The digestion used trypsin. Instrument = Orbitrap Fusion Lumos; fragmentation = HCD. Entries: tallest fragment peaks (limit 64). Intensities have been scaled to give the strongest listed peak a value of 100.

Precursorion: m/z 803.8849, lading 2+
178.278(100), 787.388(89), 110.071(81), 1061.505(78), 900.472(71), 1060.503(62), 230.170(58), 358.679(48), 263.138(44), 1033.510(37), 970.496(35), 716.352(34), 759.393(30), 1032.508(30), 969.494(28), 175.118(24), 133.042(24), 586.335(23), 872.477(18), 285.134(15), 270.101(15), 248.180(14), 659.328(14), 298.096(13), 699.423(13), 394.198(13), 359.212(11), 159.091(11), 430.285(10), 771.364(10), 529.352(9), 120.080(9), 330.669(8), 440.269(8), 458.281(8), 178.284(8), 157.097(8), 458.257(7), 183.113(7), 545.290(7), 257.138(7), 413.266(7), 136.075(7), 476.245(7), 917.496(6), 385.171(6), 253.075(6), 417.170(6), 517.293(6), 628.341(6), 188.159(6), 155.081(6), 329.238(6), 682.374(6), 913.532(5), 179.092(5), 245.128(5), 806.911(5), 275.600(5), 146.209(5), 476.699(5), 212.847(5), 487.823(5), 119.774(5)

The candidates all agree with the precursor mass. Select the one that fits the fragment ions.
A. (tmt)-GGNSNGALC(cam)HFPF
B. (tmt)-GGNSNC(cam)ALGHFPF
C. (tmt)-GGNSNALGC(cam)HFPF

Option A. Matching b and y ions: 8 for A, 5 for B and 6 for C.

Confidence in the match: very strong
Peak assignments:
263.14: y2
458.26: b3
545.29: b4
659.33: b5
716.35: b6
787.39: b7
900.47: b8
1060.50: b9
245.13: y2-H2O
517.29: a4
759.39: a7
872.48: a8
1032.51: a9
110.07: Imm-H
120.08: Imm-F
133.04: Imm-C(cam)
230.17: cleaved tag
1033.51: a9 isotope
1061.51: b9 isotope